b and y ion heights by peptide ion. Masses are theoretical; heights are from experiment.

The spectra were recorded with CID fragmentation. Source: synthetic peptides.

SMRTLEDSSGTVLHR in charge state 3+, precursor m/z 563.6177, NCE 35
peak_mz:175.119; intensity:11; annotation:y1
peak_mz:213.135; intensity:4; annotation:y3 2+
peak_mz:262.669; intensity:7; annotation:y4 2+
peak_mz:295.160; intensity:4; annotation:b5 2+
peak_mz:312.178; intensity:36; annotation:y2
peak_mz:313.193; intensity:14; annotation:y5 2+
peak_mz:341.703; intensity:82; annotation:y6 2+
peak_mz:375.181; intensity:7; annotation:b3
peak_mz:385.219; intensity:25; annotation:y7 2+
peak_mz:417.195; intensity:14; annotation:b7 2+
peak_mz:425.262; intensity:100; annotation:y3
peak_mz:428.735; intensity:68; annotation:y8 2+
peak_mz:460.711; intensity:21; annotation:b8 2+
peak_mz:486.249; intensity:32; annotation:y9 2+
peak_mz:504.227; intensity:18; annotation:b9 2+
peak_mz:524.330; intensity:54; annotation:y4
peak_mz:532.737; intensity:11; annotation:b10 2+
peak_mz:550.770; intensity:7; annotation:y10 2+
peak_mz:583.261; intensity:14; annotation:b11 2+
peak_mz:589.313; intensity:14; annotation:b5
peak_mz:607.312; intensity:7; annotation:y11 2+
peak_mz:625.378; intensity:32; annotation:y5
peak_mz:632.796; intensity:4; annotation:b12 2+
peak_mz:657.836; intensity:7; annotation:y12 2+
peak_mz:682.399; intensity:68; annotation:y6
peak_mz:689.338; intensity:7; annotation:b13 2+
peak_mz:718.355; intensity:25; annotation:b6
peak_mz:735.887; intensity:7; annotation:y13 2+
peak_mz:757.867; intensity:50; annotation:b14 2+
peak_mz:769.432; intensity:29; annotation:y7
peak_mz:833.382; intensity:46; annotation:b7
peak_mz:856.464; intensity:11; annotation:y8
peak_mz:920.414; intensity:14; annotation:b8
peak_mz:971.490; intensity:4; annotation:y9
peak_mz:1007.446; intensity:14; annotation:b9
peak_mz:1064.468; intensity:7; annotation:b10
peak_mz:1165.515; intensity:7; annotation:b11

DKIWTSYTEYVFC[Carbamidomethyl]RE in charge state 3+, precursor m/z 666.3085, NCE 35
peak_mz:244.129; intensity:2; annotation:b2
peak_mz:304.162; intensity:6; annotation:y2
peak_mz:306.134; intensity:7; annotation:y4 2+
peak_mz:355.668; intensity:6; annotation:y5 2+
peak_mz:357.213; intensity:2; annotation:b3
peak_mz:437.200; intensity:9; annotation:y6 2+
peak_mz:464.192; intensity:26; annotation:y3
peak_mz:498.245; intensity:3; annotation:b8 2+
peak_mz:501.721; intensity:3; annotation:y7 2+
peak_mz:543.293; intensity:9; annotation:b4
peak_mz:552.245; intensity:6; annotation:y8 2+
peak_mz:562.767; intensity:8; annotation:b9 2+
peak_mz:611.261; intensity:100; annotation:y4
peak_mz:633.777; intensity:2; annotation:y9 2+
peak_mz:644.340; intensity:17; annotation:b5
peak_mz:677.293; intensity:4; annotation:y10 2+
peak_mz:693.832; intensity:69; annotation:b11 2+
peak_mz:710.329; intensity:26; annotation:y5
peak_mz:727.816; intensity:5; annotation:y11 2+
peak_mz:731.372; intensity:3; annotation:b6
peak_mz:767.367; intensity:22; annotation:b12 2+
peak_mz:820.856; intensity:4; annotation:y12 2+
peak_mz:847.382; intensity:11; annotation:b13 2+
peak_mz:873.392; intensity:14; annotation:y6
peak_mz:877.398; intensity:4; annotation:y13 2+
peak_mz:894.436; intensity:4; annotation:b7
peak_mz:925.433; intensity:38; annotation:b14 2+
peak_mz:995.483; intensity:3; annotation:b8
peak_mz:1002.435; intensity:3; annotation:y7
peak_mz:1103.483; intensity:2; annotation:y8
peak_mz:1124.526; intensity:9; annotation:b9
peak_mz:1287.589; intensity:7; annotation:b10
peak_mz:1386.658; intensity:3; annotation:b11

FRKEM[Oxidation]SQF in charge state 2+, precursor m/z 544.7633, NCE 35
peak_mz:166.086; intensity:6; annotation:y1
peak_mz:294.145; intensity:6; annotation:y2
peak_mz:304.177; intensity:22; annotation:b2
peak_mz:354.679; intensity:4; annotation:b5 2+
peak_mz:381.177; intensity:6; annotation:y3
peak_mz:393.179; intensity:2; annotation:y6 2+
peak_mz:398.195; intensity:15; annotation:b6 2+
peak_mz:432.272; intensity:15; annotation:b3
peak_mz:462.224; intensity:100; annotation:b7 2+
peak_mz:471.229; intensity:85; annotation:y7 2+
peak_mz:528.212; intensity:30; annotation:y4
peak_mz:561.314; intensity:9; annotation:b4
peak_mz:657.255; intensity:2; annotation:y5
peak_mz:708.350; intensity:30; annotation:b5
peak_mz:785.350; intensity:19; annotation:y6
peak_mz:795.382; intensity:9; annotation:b6
peak_mz:923.440; intensity:4; annotation:b7
peak_mz:941.451; intensity:4; annotation:y7

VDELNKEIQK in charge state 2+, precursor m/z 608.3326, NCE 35
peak_mz:215.103; intensity:10; annotation:b2
peak_mz:275.171; intensity:5; annotation:y2
peak_mz:344.145; intensity:15; annotation:b3
peak_mz:380.222; intensity:2; annotation:y6 2+
peak_mz:388.255; intensity:14; annotation:y3
peak_mz:436.764; intensity:5; annotation:y7 2+
peak_mz:457.229; intensity:6; annotation:b4
peak_mz:501.285; intensity:100; annotation:y8 2+
peak_mz:517.298; intensity:19; annotation:y4
peak_mz:558.798; intensity:37; annotation:y9 2+
peak_mz:571.272; intensity:6; annotation:b5
peak_mz:645.393; intensity:16; annotation:y5
peak_mz:699.367; intensity:3; annotation:b6
peak_mz:759.436; intensity:32; annotation:y6
peak_mz:828.410; intensity:17; annotation:b7
peak_mz:872.520; intensity:19; annotation:y7
peak_mz:941.494; intensity:22; annotation:b8
peak_mz:1001.563; intensity:10; annotation:y8
peak_mz:1069.552; intensity:21; annotation:b9
peak_mz:1116.589; intensity:2; annotation:y9

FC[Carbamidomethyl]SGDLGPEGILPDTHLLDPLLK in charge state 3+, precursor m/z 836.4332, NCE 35
peak_mz:308.106; intensity:6; annotation:b2
peak_mz:395.138; intensity:1; annotation:b3
peak_mz:470.334; intensity:22; annotation:y4
peak_mz:525.321; intensity:6; annotation:y9 2+
peak_mz:567.187; intensity:6; annotation:b5
peak_mz:585.361; intensity:2; annotation:y5
peak_mz:631.361; intensity:12; annotation:y11 2+
peak_mz:680.271; intensity:8; annotation:b6
peak_mz:687.903; intensity:8; annotation:y12 2+
peak_mz:698.445; intensity:3; annotation:y6
peak_mz:737.292; intensity:5; annotation:b7
peak_mz:744.445; intensity:2; annotation:y13 2+
peak_mz:772.956; intensity:5; annotation:y14 2+
peak_mz:811.529; intensity:2; annotation:y7
peak_mz:886.004; intensity:14; annotation:y16 2+
peak_mz:905.427; intensity:5; annotation:b17 2+
peak_mz:914.514; intensity:74; annotation:y17 2+
peak_mz:948.588; intensity:1; annotation:y8
peak_mz:961.969; intensity:1; annotation:b18 2+
peak_mz:963.388; intensity:3; annotation:b9
peak_mz:971.056; intensity:29; annotation:y18 2+
peak_mz:1019.483; intensity:21; annotation:b19 2+
peak_mz:1020.409; intensity:7; annotation:b10
peak_mz:1028.570; intensity:8; annotation:y19 2+
peak_mz:1049.635; intensity:2; annotation:y9
peak_mz:1057.081; intensity:19; annotation:y20 2+
peak_mz:1100.597; intensity:100; annotation:y21 2+
peak_mz:1124.551; intensity:1; annotation:b21 2+
peak_mz:1133.493; intensity:4; annotation:b11
peak_mz:1180.612; intensity:2; annotation:y22 2+
peak_mz:1181.093; intensity:2; annotation:b22 2+
peak_mz:1246.577; intensity:5; annotation:b12
peak_mz:1261.715; intensity:11; annotation:y11
peak_mz:1374.799; intensity:3; annotation:y12

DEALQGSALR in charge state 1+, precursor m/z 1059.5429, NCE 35
peak_mz:316.114; intensity:1; annotation:b3
peak_mz:503.294; intensity:2; annotation:y5
peak_mz:614.278; intensity:3; annotation:b6
peak_mz:631.352; intensity:1; annotation:y6
peak_mz:744.436; intensity:2; annotation:y7
peak_mz:772.347; intensity:1; annotation:b8
peak_mz:815.473; intensity:45; annotation:y8
peak_mz:944.516; intensity:100; annotation:y9

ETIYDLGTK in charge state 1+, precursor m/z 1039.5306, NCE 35
peak_mz:305.182; intensity:10; annotation:y3
peak_mz:344.182; intensity:3; annotation:b3
peak_mz:418.266; intensity:100; annotation:y4
peak_mz:533.293; intensity:45; annotation:y5
peak_mz:622.272; intensity:16; annotation:b5
peak_mz:696.356; intensity:58; annotation:y6
peak_mz:735.356; intensity:13; annotation:b6
peak_mz:792.377; intensity:11; annotation:b7
peak_mz:809.440; intensity:22; annotation:y7
peak_mz:893.425; intensity:15; annotation:b8
peak_mz:910.488; intensity:35; annotation:y8

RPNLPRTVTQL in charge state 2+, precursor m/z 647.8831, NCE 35
peak_mz:254.161; intensity:6; annotation:b2
peak_mz:260.160; intensity:3; annotation:y2
peak_mz:289.674; intensity:2; annotation:b5 2+
peak_mz:359.216; intensity:2; annotation:y6 2+
peak_mz:361.208; intensity:5; annotation:y3
peak_mz:368.204; intensity:12; annotation:b3
peak_mz:418.248; intensity:5; annotation:b7 2+
peak_mz:460.277; intensity:3; annotation:y4
peak_mz:464.285; intensity:2; annotation:y8 2+
peak_mz:467.783; intensity:2; annotation:b8 2+
peak_mz:481.288; intensity:11; annotation:b4
peak_mz:518.307; intensity:14; annotation:b9 2+
peak_mz:561.324; intensity:9; annotation:y5
peak_mz:569.833; intensity:12; annotation:y10 2+
peak_mz:578.341; intensity:4; annotation:b5
peak_mz:582.336; intensity:100; annotation:b10 2+
peak_mz:717.425; intensity:6; annotation:y6
peak_mz:734.442; intensity:3; annotation:b6
peak_mz:814.478; intensity:11; annotation:y7
peak_mz:927.562; intensity:6; annotation:y8
peak_mz:1035.606; intensity:1; annotation:b9
peak_mz:1041.605; intensity:5; annotation:y9
peak_mz:1138.658; intensity:24; annotation:y10

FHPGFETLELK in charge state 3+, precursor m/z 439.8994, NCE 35
peak_mz:251.665; intensity:5; annotation:y4 2+
peak_mz:260.197; intensity:25; annotation:y2
peak_mz:285.135; intensity:50; annotation:b2
peak_mz:293.642; intensity:10; annotation:b5 2+
peak_mz:302.189; intensity:35; annotation:y5 2+
peak_mz:358.164; intensity:100; annotation:b6 2+
peak_mz:389.239; intensity:30; annotation:y3
peak_mz:408.687; intensity:60; annotation:b7 2+
peak_mz:465.229; intensity:25; annotation:b8 2+
peak_mz:502.324; intensity:35; annotation:y4
peak_mz:517.282; intensity:10; annotation:y9 2+
peak_mz:529.751; intensity:20; annotation:b9 2+
peak_mz:586.277; intensity:20; annotation:b5
peak_mz:603.371; intensity:70; annotation:y5
peak_mz:715.320; intensity:20; annotation:b6
peak_mz:732.414; intensity:5; annotation:y6

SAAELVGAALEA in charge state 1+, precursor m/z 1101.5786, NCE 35
peak_mz:472.240; intensity:1; annotation:b5
peak_mz:531.277; intensity:2; annotation:y6
peak_mz:571.309; intensity:6; annotation:b6
peak_mz:628.330; intensity:2; annotation:b7
peak_mz:630.346; intensity:2; annotation:y7
peak_mz:699.367; intensity:14; annotation:b8
peak_mz:743.430; intensity:2; annotation:y8
peak_mz:770.404; intensity:43; annotation:b9
peak_mz:872.472; intensity:2; annotation:y9
peak_mz:883.488; intensity:63; annotation:b10
peak_mz:1012.531; intensity:100; annotation:b11
peak_mz:1014.547; intensity:2; annotation:y11

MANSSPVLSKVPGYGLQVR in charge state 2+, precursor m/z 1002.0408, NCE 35
peak_mz:491.192; intensity:2; annotation:b5
peak_mz:572.352; intensity:4; annotation:y5
peak_mz:602.346; intensity:1; annotation:y11 2+
peak_mz:606.326; intensity:3; annotation:b12 2+
peak_mz:634.837; intensity:2; annotation:b13 2+
peak_mz:658.888; intensity:2; annotation:y12 2+
peak_mz:687.313; intensity:2; annotation:b7
peak_mz:735.415; intensity:2; annotation:y6
peak_mz:744.879; intensity:1; annotation:b15 2+
peak_mz:756.948; intensity:14; annotation:y14 2+
peak_mz:792.436; intensity:3; annotation:y7
peak_mz:800.397; intensity:7; annotation:b8
peak_mz:801.421; intensity:2; annotation:b16 2+
peak_mz:843.981; intensity:5; annotation:y16 2+
peak_mz:887.429; intensity:4; annotation:b9
peak_mz:889.489; intensity:100; annotation:y8
peak_mz:901.002; intensity:6; annotation:y17 2+
peak_mz:914.985; intensity:1; annotation:b18 2+
peak_mz:936.521; intensity:4; annotation:y18 2+
peak_mz:988.557; intensity:25; annotation:y9
peak_mz:1015.524; intensity:5; annotation:b10
peak_mz:1114.593; intensity:41; annotation:b11
peak_mz:1116.652; intensity:14; annotation:y10
peak_mz:1203.684; intensity:25; annotation:y11
peak_mz:1316.769; intensity:11; annotation:y12
peak_mz:1415.837; intensity:3; annotation:y13
peak_mz:1431.730; intensity:3; annotation:b14
peak_mz:1488.752; intensity:1; annotation:b15
peak_mz:1512.890; intensity:17; annotation:y14
peak_mz:1599.922; intensity:2; annotation:y15
peak_mz:1601.836; intensity:1; annotation:b16
peak_mz:1828.963; intensity:3; annotation:b18

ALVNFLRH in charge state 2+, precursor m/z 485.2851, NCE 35
peak_mz:156.077; intensity:20; annotation:y1
peak_mz:185.128; intensity:26; annotation:b2
peak_mz:284.197; intensity:9; annotation:b3
peak_mz:286.669; intensity:2; annotation:y4 2+
peak_mz:312.178; intensity:21; annotation:y2
peak_mz:343.690; intensity:15; annotation:y5 2+
peak_mz:393.224; intensity:100; annotation:y6 2+
peak_mz:398.240; intensity:6; annotation:b4
peak_mz:407.750; intensity:2; annotation:b7 2+
peak_mz:425.262; intensity:34; annotation:y3
peak_mz:449.767; intensity:22; annotation:y7 2+
peak_mz:545.308; intensity:7; annotation:b5
peak_mz:572.330; intensity:34; annotation:y4
peak_mz:658.392; intensity:4; annotation:b6
peak_mz:686.373; intensity:80; annotation:y5
peak_mz:785.442; intensity:40; annotation:y6
peak_mz:814.493; intensity:55; annotation:b7

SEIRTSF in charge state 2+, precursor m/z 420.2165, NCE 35
peak_mz:166.086; intensity:14; annotation:y1
peak_mz:217.082; intensity:53; annotation:b2
peak_mz:253.118; intensity:4; annotation:y2
peak_mz:312.179; intensity:2; annotation:y5 2+
peak_mz:330.166; intensity:6; annotation:b3
peak_mz:337.677; intensity:5; annotation:b6 2+
peak_mz:354.166; intensity:4; annotation:y3
peak_mz:376.701; intensity:1; annotation:y6 2+
peak_mz:486.267; intensity:7; annotation:b4
peak_mz:510.267; intensity:27; annotation:y4
peak_mz:587.315; intensity:5; annotation:b5
peak_mz:623.351; intensity:100; annotation:y5
peak_mz:674.347; intensity:29; annotation:b6